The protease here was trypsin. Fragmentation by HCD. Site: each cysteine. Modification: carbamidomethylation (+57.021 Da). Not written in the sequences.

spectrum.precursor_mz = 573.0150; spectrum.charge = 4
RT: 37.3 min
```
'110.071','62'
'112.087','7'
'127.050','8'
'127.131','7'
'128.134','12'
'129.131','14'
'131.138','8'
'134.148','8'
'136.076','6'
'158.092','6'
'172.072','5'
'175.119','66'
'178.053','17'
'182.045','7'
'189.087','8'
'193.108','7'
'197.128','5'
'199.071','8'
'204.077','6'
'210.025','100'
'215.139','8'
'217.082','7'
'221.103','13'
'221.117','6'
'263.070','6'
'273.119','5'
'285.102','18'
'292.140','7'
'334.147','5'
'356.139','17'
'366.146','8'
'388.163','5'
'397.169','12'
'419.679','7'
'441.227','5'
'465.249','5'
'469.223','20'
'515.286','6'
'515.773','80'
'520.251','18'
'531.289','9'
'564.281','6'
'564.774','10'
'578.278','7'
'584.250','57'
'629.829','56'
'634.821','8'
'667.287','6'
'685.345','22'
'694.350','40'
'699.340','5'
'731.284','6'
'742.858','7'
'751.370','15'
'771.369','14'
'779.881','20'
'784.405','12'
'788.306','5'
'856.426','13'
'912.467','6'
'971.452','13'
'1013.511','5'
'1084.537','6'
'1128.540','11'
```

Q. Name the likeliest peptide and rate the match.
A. HM(ox)ALDM(ox)GNEIDTQNRQIDR, 99%

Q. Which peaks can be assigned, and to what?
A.
110.071 immonium H
112.087 immonium R-17
158.092 y1-17
172.072 internal GN
175.119 y1
189.087 internal DT-28
199.071 internal DT-18
217.082 internal DT
221.103 b2-64
263.070 internal DM(ox)
273.119 y2-17
285.102 b2
292.140 b3-64
356.139 b3
366.146 b6^2
441.227 a4
465.249 y7^2
469.223 b4
515.773 y8^2
520.251 b5-64
531.289 y4
564.281 y9-18^2
564.774 y9-17^2
584.250 b5
629.829 y10^2
667.287 b6-64
685.345 y11-18^2
694.350 y11^2
731.284 b6
742.858 y12-17^2
751.370 y12^2
771.369 y13-17^2
779.881 y13^2
784.405 y6-17
788.306 b7
912.467 y7-17
1013.511 y8-17
1128.540 y9-17

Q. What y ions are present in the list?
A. y1, y4, y7, y8, y10, y11, y12 and y13.